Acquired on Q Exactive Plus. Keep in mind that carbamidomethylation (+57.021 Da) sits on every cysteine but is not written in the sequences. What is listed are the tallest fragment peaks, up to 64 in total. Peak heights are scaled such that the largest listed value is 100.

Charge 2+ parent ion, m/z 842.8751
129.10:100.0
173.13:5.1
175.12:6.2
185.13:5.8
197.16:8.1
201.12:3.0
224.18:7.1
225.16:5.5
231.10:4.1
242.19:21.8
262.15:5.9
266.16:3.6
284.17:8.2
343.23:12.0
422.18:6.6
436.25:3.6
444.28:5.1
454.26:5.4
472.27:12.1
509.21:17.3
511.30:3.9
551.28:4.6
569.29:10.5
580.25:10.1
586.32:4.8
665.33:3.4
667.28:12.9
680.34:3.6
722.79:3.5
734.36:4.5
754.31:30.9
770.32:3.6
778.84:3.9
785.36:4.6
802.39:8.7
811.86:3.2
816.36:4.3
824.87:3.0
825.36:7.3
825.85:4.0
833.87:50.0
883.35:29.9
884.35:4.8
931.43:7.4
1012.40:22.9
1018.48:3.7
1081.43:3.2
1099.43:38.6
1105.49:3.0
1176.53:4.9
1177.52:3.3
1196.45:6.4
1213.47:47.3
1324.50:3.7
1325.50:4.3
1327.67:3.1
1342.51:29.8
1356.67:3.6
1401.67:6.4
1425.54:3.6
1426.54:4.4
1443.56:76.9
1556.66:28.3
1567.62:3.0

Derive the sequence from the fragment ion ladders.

The precursor ion at m/z 842.8751 carries charge 2+, so its neutral mass is 1683.736 Da.

Starting from water plus a proton (19.018), the y series reads from the C-terminus:
y1 175.12: +156.10 = R
y2 262.15: +87.03 = S
y3 422.18: +160.03 = C(+57.02)
y4 509.21: +87.03 = S
y5 580.25: +71.04 = A
y6 667.28: +87.03 = S
y7 754.31: +87.03 = S
y8 883.35: +129.04 = E
y9 1012.40: +129.05 = E
y10 1099.43: +87.03 = S
y11 1213.47: +114.04 = N
y12 1342.51: +129.04 = E
y13 1443.56: +101.05 = T
y14 1556.66: +113.10 = L/I
MH+ minus the last y ion: 128.08 = K

Here is the b series, read from the N-terminus and starting from a proton (1.007):
b2 242.19: +241.18 = possibly K + L/I
b3 343.23: +101.04 = T
b4 472.27: +129.04 = E
b5 586.32: +114.05 = N
b7 802.39: +216.07 = possibly D + T, or E + S
b8 931.43: +129.04 = E
b9 1018.48: +87.05 = S
b11 1176.53: +158.05 = possibly A + S, or G + T

The matching sequence is KLTENSEESSASCSR, which has a calculated mass of 1683.737 Da. These steps cannot tell L from I.

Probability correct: 0.99
Identified fragments: y1 (175.12), b2-H2O (224.18), b2-NH3 (225.16), int. TE (231.10), b2 (242.19), y2 (262.15), b3 (343.23), y3 (422.18), a4 (444.28), b4-H2O (454.26), b4 (472.27), y4 (509.21), b5-NH3 (569.29), y5 (580.25), b5 (586.32), y6 (667.28), y7 (754.31), b7-NH3 (785.36), b7 (802.39), prec-H2O^2 (833.87), y8 (883.35), y8+i (884.35), b8 (931.43), y9 (1012.40), b9 (1018.48), y10-H2O (1081.43), y10 (1099.43), b10 (1105.49), b11 (1176.53), b11+i (1177.52), y11-NH3 (1196.45), y11 (1213.47), y12-H2O (1324.50), y12-NH3 (1325.50), y12 (1342.51), y13-H2O (1425.54), y13-NH3 (1426.54), y13 (1443.56), y14 (1556.66)